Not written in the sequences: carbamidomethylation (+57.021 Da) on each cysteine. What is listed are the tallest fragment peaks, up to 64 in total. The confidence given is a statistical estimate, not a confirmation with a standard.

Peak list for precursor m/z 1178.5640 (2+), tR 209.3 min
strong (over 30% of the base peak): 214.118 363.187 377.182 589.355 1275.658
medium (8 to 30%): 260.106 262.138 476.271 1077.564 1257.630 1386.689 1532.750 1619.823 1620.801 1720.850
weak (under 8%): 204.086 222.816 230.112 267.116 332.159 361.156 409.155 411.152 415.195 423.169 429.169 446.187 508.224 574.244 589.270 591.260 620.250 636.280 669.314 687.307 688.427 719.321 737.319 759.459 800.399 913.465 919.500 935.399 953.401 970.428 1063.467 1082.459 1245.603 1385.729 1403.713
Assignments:
| m/z | ion |
|---|---|
| 262.138 | y2 |
| 363.187 | y3 |
| 476.271 | y4 |
| 589.355 | y5 |
| 688.427 | y6 |
| 759.459 | y7 |
| 919.500 | y8 |
| 1077.564 | y10 |
| 1275.658 | y12 |
| 1403.713 | y13 |
| 1532.750 | y14 |
| 1619.823 | y15 |
| 1720.850 | y16 |
| 214.118 | b2 |
| 377.182 | b3 |
| 508.224 | b4 |
| 636.280 | b5 |
| 737.319 | b6 |
| 953.401 | b8 |
| 1257.630 | y12-H2O |
| 1385.729 | y13-H2O |
| 1386.689 | y13-NH3 |
| 719.321 | b6-H2O |
| 935.399 | b8-H2O |
| 1063.467 | b9-H2O |
| 230.112 | QT internal |
| 260.106 | MQ internal |
| 361.156 | MQT internal |
| 409.155 | NYM internal |
| 423.169 | YMQ internal |
| 446.187 | QTSE internal |
Top candidate: VNYMQTSEQPTGTCAVLLTDK
Reliability: 99%
Runners-up: none in contention
Modified residues: only the fixed ones
Molecular formula: C99H162N26O36S2
Theoretical neutral mass: 2355.1086 Da
Backbone bonds with an ion: 16 of 20
Observed mass: 2355.113 Da

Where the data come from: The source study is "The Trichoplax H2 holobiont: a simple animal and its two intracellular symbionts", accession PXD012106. Sampled organism(s): Trichoplax sp. H2. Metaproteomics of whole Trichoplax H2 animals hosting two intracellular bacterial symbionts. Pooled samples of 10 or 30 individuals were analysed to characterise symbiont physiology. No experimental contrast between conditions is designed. Recorded for this sample: material: whole animals. The digestion used trypsin. Fragmentation by HCD; spectra measured on Q Exactive.